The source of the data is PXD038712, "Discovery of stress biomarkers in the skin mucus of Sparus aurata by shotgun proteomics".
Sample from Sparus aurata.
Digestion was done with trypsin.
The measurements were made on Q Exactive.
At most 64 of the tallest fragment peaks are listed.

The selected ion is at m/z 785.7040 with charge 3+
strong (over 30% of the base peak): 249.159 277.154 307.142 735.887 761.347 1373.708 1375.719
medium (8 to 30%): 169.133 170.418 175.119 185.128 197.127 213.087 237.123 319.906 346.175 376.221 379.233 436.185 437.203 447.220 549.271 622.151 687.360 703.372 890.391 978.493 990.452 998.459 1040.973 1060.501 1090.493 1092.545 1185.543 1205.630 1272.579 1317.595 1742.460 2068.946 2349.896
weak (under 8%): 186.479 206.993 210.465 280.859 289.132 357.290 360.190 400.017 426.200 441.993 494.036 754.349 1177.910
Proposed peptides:
1. LYVTYFGGHADAGLEPDLEC[+57.0215]K (confidence 0.90)
Elemental formula: C106H155N25O34S | Theoretical neutral mass: 2354.0889 Da | Precursor mass error: +0.5 ppm | Bond coverage: 9 of 20 | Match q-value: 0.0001 | Species: Sparus aurata
Peak assignments: 249.16 (a2), 277.15 (b2), 761.35 (y6), 307.14 (y2), 1317.60 (y12), 549.27 (y4), 1060.50 (y9), 436.19 (y3), 890.39 (y7), 376.22 (b3), 289.13 (y2-H2O)
Probably co-isolated: VPPAINQFTQALDR/2 at m/z 785.42, with 175.12 (y1), 197.13 (b2), 703.37 (y6), 978.49 (y8), 1092.55 (y9), 1205.63 (y10), 1373.71 (y12)